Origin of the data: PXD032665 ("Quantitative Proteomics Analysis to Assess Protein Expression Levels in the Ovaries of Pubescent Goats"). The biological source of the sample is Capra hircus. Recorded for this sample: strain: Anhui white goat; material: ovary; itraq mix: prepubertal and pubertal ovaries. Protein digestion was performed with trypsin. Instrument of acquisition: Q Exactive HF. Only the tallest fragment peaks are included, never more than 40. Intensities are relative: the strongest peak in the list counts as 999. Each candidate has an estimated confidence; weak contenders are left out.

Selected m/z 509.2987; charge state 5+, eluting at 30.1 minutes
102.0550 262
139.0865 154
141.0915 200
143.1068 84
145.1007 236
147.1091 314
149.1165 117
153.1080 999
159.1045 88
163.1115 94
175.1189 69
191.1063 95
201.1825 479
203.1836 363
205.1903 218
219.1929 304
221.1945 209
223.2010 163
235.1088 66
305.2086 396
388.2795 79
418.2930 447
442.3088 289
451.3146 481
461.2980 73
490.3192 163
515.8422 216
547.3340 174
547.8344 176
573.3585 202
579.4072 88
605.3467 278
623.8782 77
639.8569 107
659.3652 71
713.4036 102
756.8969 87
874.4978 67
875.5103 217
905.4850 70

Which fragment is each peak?
451.3146 [y1 +K(itraq8)], 442.3088 [y2(2+) +K(itraq8)], 515.8422 [y3(2+) +F], 573.3585 [y4(2+) +D], 623.8782 [y5(2+) +T], 418.2930 [b1 +(itraq8)-L], 547.3340 [b2 +E], 490.3192 [b3(2+) +K(itraq8)], 547.8344 [b4(2+) +D], 605.3467 [b5(2+) +D], 756.8969 [b8(2+) +STD], 639.8569 [b6-H2O(2+)], 102.0550 [immonium E], 305.2086 [cleaved tag]

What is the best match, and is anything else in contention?
(itraq8)-LEK(itraq8)DDSTDFK(itraq8)K(itraq8) [0.99]

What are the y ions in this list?
y1, y2, y3, y4 and y5.

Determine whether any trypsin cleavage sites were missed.
2 missed, following K3 and K10.

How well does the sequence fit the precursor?
The deviation from the calculated m/z of 509.3018 is -6.0 ppm.

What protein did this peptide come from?
Protein phosphatase 1 regulatory subunit (A0A8C2NEM6), residues 962 to 972; the same sequence is also encoded elsewhere (other genes: 8).